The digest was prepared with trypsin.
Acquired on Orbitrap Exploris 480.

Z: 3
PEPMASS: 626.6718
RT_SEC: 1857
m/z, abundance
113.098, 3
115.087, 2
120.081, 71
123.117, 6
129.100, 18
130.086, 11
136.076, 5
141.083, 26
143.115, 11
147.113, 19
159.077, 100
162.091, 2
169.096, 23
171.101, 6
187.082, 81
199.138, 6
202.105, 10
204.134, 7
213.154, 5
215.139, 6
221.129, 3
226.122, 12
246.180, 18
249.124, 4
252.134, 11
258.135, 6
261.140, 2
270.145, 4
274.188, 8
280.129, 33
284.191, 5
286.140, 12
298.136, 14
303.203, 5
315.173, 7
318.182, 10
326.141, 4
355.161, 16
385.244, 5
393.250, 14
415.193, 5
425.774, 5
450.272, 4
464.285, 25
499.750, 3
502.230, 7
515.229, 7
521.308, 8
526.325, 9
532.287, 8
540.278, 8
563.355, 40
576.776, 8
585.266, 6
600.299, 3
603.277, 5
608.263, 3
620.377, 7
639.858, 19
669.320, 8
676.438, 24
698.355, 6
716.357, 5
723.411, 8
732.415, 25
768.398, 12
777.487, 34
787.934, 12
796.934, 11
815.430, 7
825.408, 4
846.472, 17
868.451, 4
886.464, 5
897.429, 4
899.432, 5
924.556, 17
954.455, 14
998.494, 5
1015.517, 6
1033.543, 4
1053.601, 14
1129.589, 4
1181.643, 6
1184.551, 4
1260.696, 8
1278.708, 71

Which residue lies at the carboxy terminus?
Lysine, written K.

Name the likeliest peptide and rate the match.
DAVEK[Carbamidomethyl]PQEFTIVAFVK, 0.90

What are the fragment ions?
147.113 y1; 246.180 y2; 393.250 y3; 464.285 y4; 563.355 y5; 676.438 y6; 777.487 y7; 924.556 y8; 1053.601 y9; 1278.708 y11; 639.858 y11(2+); 732.415 y12(2+); 796.934 y13(2+); 846.472 y14(2+); 286.140 b3; 600.299 b5; 825.408 b7; 954.455 b8; 130.086 y1-NH3; 1260.696 y11-H2O; 723.411 y12-H2O(2+); 787.934 y13-H2O(2+); 1184.551 b10-H2O; 159.077 a2; 215.139 int TI; 221.129 int FT-CO; 249.124 int FT; 318.182 int VAF; 355.161 int PQE; 385.244 int TIVA; 502.230 int PQEF; 540.278 int EK[Carbamidomethyl]PQ; 603.277 int PQEFT; 716.357 int PQEFTI; 120.081 imm(F)

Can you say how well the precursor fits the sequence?
Against the calculated m/z of 626.6718, the error is +0.1 ppm.

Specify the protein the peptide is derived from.
Apolipoprotein B-100 (APOB, P04114), residues 2044 to 2059.

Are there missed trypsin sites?
No missed sites.